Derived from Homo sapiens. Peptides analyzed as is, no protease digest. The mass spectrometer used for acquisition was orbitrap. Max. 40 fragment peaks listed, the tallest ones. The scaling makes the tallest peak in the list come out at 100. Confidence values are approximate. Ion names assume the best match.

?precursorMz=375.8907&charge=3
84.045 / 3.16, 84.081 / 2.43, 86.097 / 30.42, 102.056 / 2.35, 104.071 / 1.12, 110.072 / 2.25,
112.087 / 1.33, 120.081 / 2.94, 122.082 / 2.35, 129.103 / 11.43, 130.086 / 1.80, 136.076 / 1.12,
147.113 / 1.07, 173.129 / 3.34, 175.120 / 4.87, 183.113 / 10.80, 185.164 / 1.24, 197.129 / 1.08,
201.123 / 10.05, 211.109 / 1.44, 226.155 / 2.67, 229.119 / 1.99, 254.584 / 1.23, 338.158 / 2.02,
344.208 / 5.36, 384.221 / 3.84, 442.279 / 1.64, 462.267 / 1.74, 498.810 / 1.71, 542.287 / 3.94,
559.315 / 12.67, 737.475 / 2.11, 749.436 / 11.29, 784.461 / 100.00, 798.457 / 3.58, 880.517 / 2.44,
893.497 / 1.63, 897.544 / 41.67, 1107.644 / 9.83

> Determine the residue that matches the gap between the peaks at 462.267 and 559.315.
Between the peaks lies a gap of 97.048, matching proline (P), for which the residue mass is 97.053.

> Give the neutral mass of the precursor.
1124.650 Da, which is the difference m/z − 1.00728 multiplied by 3.

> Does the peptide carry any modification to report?
No, none to report.

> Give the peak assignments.
imm. E-H2O	84.05
imm. K-NH3	84.08
imm. L/I	86.10
a1	102.06
imm. R-NH3	112.09
y1	175.12
a2	201.12
b2-H2O	211.11
internal-PK	226.16
b2	229.12
y5++	344.21
y6-NH3++	384.22
y3	462.27
y8++	498.81
y4-NH3	542.29
y4	559.32
y6	784.46
y7-NH3	880.52
y7	897.54

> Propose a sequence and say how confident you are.
EVLPKPRMR [99%]

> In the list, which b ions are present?
b2.

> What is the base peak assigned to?
The peak at m/z 784.461 is y6: the last 6 residues (PKPRMR), charge 1+.

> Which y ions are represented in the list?
y1, y3, y4, y5, y6, y7 and y8.

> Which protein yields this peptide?
Cytochrome c oxidase subunit 6C (COX6C, P09669), residues 4 to 12.